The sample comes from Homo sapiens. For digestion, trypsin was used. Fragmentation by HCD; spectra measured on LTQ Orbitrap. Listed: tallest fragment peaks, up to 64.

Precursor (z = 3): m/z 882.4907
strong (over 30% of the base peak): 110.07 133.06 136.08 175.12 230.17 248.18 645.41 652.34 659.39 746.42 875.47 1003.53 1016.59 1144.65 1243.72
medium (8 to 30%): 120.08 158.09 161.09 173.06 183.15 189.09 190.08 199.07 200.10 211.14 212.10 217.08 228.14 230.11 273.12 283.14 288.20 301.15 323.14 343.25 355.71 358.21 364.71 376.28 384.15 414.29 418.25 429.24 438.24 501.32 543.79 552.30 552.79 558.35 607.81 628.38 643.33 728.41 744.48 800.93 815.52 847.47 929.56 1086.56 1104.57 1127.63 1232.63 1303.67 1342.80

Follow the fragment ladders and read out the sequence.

Precursor record: m/z 882.4907 | charge 3+ | neutral mass 2644.450 Da.

y ladder as read from the C-terminus, with water plus a proton (19.018) as the base:
y1 175.12: +156.10 = R
y2 288.20: +113.08 = L/I
y ion 645.41: +357.21 = an unassigned stretch
y ion 744.48: +99.07 = V
y ion 815.52: +71.04 = A
y ion 929.56: +114.04 = N
y ion 1016.59: +87.03 = S
y ion 1144.65: +128.06 = Q
y ion 1243.72: +99.07 = V
y ion 1342.80: +99.08 = V
MH+ - last y ion: 1302.66 = an unassigned stretch

Take a proton (1.007) as the start and read the b series from the N-terminus:
b1 343.25: +342.24 = L/I with the terminal +229.16
b2 414.29: +71.04 = A
b3 501.32: +87.03 = S
b4 558.35: +57.03 = G
b5 659.39: +101.04 = T
b6 746.42: +87.03 = S
b7 875.47: +129.05 = E
b8 1003.53: +128.06 = Q
b9 1104.57: +101.04 = T
b10 1232.63: +128.06 = Q
b11 1303.67: +71.04 = A

The steps fix [+229.1629]-LASGTSEQTQAVVQSNAV<357.21>LR, where a mass stands for residues that they leave open. Each L may be isoleucine.

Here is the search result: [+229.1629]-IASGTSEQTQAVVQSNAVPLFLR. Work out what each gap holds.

357.21: PLF, 357.205 by calculation
Its calculated mass is 2644.439 Da, and the precursor gives 2644.450.

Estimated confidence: high
Matched peaks: 120.08 immonium F, 158.09 y1-NH3, 161.09 TS-CO internal, 175.12 y1, 183.15 PL-CO internal, 189.09 TS internal, 199.07 SE-H2O internal, 200.10 QA internal, 211.14 PL internal, 212.10 QT-H2O internal, 217.08 SE internal, 228.14 VQ internal, 230.11 QT internal, 230.17 cleaved tag, 273.12 SNA internal, 283.14 TQA-H2O internal, 288.20 y2, 301.15 TQA internal, 343.25 b1, 358.21 PLF internal, 414.29 b2, 418.25 y3-NH3, 501.32 b3, 558.35 b4, 628.38 y5-NH3, 645.41 y5, 659.39 b5, 728.41 b6-H2O, 744.48 y6, 746.42 b6, 815.52 y7, 847.47 a7, 875.47 b7, 929.56 y8, 1003.53 b8, 1016.59 y9, 1086.56 b9-H2O, 1104.57 b9, 1127.63 y10-NH3, 1144.65 y10, 1232.63 b10, 1243.72 y11, 1303.67 b11, 1342.80 y12